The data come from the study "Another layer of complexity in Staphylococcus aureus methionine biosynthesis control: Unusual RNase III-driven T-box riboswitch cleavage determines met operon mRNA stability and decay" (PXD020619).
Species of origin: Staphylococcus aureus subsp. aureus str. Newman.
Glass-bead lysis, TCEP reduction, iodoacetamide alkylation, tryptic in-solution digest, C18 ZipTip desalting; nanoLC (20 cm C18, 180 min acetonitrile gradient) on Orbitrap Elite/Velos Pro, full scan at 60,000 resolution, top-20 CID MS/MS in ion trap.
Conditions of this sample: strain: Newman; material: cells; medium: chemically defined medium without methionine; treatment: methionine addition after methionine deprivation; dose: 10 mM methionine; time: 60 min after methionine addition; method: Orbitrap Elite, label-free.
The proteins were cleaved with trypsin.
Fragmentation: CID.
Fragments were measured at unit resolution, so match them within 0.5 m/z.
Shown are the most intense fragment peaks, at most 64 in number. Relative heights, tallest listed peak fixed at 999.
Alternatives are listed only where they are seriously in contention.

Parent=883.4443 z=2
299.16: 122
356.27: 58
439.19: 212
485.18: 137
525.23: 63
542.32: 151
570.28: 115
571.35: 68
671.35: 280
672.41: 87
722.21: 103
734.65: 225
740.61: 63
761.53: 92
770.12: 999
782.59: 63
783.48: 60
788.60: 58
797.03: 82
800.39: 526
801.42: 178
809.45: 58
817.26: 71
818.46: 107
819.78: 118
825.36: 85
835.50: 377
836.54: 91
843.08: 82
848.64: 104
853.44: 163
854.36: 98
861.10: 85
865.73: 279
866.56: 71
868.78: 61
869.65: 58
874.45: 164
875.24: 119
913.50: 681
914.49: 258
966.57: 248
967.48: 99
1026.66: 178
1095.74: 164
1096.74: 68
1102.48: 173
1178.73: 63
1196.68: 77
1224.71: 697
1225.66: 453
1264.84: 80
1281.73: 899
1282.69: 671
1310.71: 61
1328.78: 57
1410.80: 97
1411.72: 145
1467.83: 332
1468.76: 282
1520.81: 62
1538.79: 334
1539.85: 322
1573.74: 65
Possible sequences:
1) [Carbamidomethyl]-AVAGEGPTLIETMTYR (0.80)
Precursor neutral mass: 1764.874 Da
What each peak is: 439.19 y3 | 570.28 y4 | 671.35 y5 | 800.39 y6 | 913.50 y7 | 1026.66 y8 | 1224.71 y10 | 1281.73 y11 | 1410.80 y12 | 1467.83 y13 | 734.65 y13^2+ | 1538.79 y14 | 770.12 y14^2+ | 819.78 y15^2+ | 299.16 b3 | 356.27 b4 | 485.18 b5 | 542.32 b6 | 853.44 b9 | 966.57 b10 | 1095.74 b11 | 1196.68 b12 | 1520.81 y14-H2O | 525.23 b6-NH3 | 835.50 b9-H2O | 1178.73 b12-H2O | 1310.71 b13-NH3 | 1573.74 b15-H2O | 874.45 precursor-H2O^2+ | 672.41 y5 13C | 801.42 y6 13C | 836.54 b9-H2O 13C | 854.36 b9 13C | 914.49 y7 13C | 967.48 b10 13C | 1096.74 b11 13C | 1225.66 y10 13C | 1282.69 y11 13C | 1468.76 y13 13C | 1539.85 y14 13C